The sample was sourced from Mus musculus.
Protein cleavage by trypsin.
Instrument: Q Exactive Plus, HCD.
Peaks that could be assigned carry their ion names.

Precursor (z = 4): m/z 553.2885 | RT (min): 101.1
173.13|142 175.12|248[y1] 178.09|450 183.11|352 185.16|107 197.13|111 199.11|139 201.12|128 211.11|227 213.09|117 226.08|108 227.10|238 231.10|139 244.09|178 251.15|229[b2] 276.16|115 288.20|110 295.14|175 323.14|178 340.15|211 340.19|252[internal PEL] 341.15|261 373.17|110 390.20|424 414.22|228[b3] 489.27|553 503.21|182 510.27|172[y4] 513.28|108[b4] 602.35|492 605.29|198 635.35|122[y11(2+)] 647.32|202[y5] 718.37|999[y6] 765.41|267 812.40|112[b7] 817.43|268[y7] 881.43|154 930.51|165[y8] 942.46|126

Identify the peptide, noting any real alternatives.
IHYVGQNEPELLVAHAYTR
Probability: 0.99
Other possibilities: -

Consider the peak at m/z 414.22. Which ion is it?
The ion b3 accounts for m/z 414.22: the first 3 residues (IHY), charge 1+.

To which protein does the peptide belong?
Heme oxygenase 2 (Hmox2, O70252), residues 137 to 155.

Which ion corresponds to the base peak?
Ion: y6. m/z: 718.37. Corresponds to the last 6 residues (AHAYTR), charge 1+.

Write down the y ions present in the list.
y1, y4, y5, y6, y7, y8 and y11.